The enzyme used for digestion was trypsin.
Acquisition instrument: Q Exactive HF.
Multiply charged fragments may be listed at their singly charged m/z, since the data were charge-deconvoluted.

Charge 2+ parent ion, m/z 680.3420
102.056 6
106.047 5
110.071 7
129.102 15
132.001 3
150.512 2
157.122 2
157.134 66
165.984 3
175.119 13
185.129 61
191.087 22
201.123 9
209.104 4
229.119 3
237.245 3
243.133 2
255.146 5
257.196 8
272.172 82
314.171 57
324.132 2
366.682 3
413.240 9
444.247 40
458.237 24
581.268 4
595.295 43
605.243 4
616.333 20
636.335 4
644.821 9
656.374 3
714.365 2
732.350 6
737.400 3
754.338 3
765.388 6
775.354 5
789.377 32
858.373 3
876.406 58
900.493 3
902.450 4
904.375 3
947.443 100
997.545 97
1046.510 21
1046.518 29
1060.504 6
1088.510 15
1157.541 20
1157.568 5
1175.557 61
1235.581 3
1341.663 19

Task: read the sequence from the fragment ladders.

A precursor at m/z 680.3420 with charge 2+ means a neutral mass of 1358.669 Da.

From the C-terminus, the y series, with water plus one proton (19.018) as its origin:
y1 175.119: +156.101 = R
y2 272.172: +97.053 = P
y 458.237: +186.065 = tentatively W, or A + D, or E + G, order unknown
y 595.295: +137.058 = H
y 732.350: +137.055 = H
y 789.377: +57.027 = G
y 876.406: +87.029 = S
y 947.443: +71.037 = A
y 1046.510: +99.067 = V
y 1175.557: +129.047 = E
How far from the last y ion to MH+? 184.12 = tentatively A + L/I, order unknown

Beginning at a proton (1.007), read the b ions from the N-terminus:
b2 185.129: +184.122 = tentatively A + L/I, order unknown
b3 314.171: +129.042 = E
b4 413.240: +99.069 = V
b 765.388: +352.148 = a gap (residues unknown)
b 902.450: +137.062 = H
b 1088.510: +186.060 = tentatively W, or A + D, or E + G, order unknown
The last b ion falls 253.16 short of MH+ minus water, which corresponds to tentatively P + R, order unknown

Combined: <184.122>EVASGHH<186.060>PR. These steps give only the mass of each gap.

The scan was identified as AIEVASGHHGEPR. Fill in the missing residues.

184.122 Da is AI, whose residues add up to 184.121.
186.060 Da is GE, whose residues add up to 186.064.
Calculated mass 1358.669 Da; observed 1358.669 Da.

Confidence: 0.99
Fragment assignments: 102.06 E immonium, 110.07 H immonium, 157.13 a2, 175.12 y1, 185.13 b2, 201.12 int EV-CO, 229.12 int EV, 243.13 int IE, 255.15 y2-NH3, 272.17 y2, 314.17 b3, 324.13 int HGE, 366.68 y6 2+, 413.24 b4, 458.24 y4, 595.30 y5, 644.82 y12 2+, 732.35 y6, 737.40 a8, 765.39 b8, 789.38 y7, 876.41 y8, 902.45 b9, 947.44 y9, 1046.51 y10, 1088.51 b11, 1157.54 y11-H2O, 1175.56 y11